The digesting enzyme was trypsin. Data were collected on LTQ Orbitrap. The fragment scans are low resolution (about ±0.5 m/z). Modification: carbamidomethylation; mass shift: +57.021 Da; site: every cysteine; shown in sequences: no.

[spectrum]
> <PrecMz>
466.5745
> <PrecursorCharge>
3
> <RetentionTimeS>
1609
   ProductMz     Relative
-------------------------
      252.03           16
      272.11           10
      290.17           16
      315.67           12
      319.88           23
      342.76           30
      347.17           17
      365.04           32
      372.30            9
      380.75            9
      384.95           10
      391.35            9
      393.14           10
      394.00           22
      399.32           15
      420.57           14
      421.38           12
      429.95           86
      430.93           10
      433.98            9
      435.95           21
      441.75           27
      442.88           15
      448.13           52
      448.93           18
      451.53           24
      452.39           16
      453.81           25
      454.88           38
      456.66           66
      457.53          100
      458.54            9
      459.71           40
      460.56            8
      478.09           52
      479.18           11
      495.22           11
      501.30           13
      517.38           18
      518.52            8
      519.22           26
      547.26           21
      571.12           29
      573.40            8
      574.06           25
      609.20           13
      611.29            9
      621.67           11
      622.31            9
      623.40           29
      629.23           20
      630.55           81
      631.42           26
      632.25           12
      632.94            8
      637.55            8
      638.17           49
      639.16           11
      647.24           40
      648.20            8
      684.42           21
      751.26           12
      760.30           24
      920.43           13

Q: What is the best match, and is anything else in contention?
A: HNIICLQNDHK[+6.0201] [0.99]

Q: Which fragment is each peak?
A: 290.17 y2 | 519.22 y4 | 647.24 y5 | 760.30 y6 | 380.75 y6++ | 920.43 y7 | 517.38 y8++ | 630.55 y10++ | 252.03 b2 | 365.04 b3 | 478.09 b4 | 638.17 b5 | 751.26 b6 | 623.40 b10++ | 272.11 y2-H2O | 479.18 b4 isotope | 639.16 b5 isotope | 648.20 y5 isotope

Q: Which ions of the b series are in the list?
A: b2, b3, b4, b5, b6 and b10.

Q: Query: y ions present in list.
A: y2, y4, y5, y6, y7, y8 and y10.